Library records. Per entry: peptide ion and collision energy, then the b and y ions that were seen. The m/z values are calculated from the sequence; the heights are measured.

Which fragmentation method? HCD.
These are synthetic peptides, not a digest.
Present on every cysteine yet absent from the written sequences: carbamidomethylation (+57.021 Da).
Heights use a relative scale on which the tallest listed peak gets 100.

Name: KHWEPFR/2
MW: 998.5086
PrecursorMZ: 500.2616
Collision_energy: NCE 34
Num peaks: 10
175.12 31 y1
266.16 13 b2
322.19 1 y2
419.24 40 y3
436.21 97 y6++
452.24 3 b3
548.28 29 y4
581.28 2 b4
734.36 100 y5
871.42 17 y6

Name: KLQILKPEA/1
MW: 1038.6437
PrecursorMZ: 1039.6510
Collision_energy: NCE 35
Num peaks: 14
219.10 1 y2
242.19 30 b2
316.15 31 y3
370.24 47 b3
444.25 25 y4
483.33 100 b4
557.33 7 y5
596.41 88 b5
670.41 2 y6
724.51 65 b6
798.47 2 y7
821.56 4 b7
911.56 2 y8
950.60 3 b8

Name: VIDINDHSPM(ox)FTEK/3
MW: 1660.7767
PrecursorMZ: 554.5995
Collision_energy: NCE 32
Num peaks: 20
147.11 11 y1
213.16 20 b2
276.16 8 y2
328.19 7 b3
377.20 9 y3
384.68 1 y6++
496.73 9 y8++
524.27 7 y4
554.24 9 y9++
611.26 20 y10++
667.81 22 y11++
671.31 2 y5
693.82 32 b12++
725.32 100 y12++
768.36 19 y6
781.86 30 y13++
855.39 16 y7
992.45 7 y8
1107.48 3 y9
1221.52 4 y10

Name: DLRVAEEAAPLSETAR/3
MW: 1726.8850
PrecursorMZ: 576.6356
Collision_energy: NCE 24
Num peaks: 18
347.20 2 y3
387.21 100 y7++
407.21 11 b7++
422.73 8 y8++
442.73 30 b8++
476.25 5 y4
478.25 11 b9++
526.77 3 b10++
555.32 2 b5
563.28 24 y5
676.36 11 y6
684.37 4 b6
773.42 84 y7
813.41 15 b7
844.45 5 y8
884.45 30 b8
915.49 2 y9
955.48 56 b9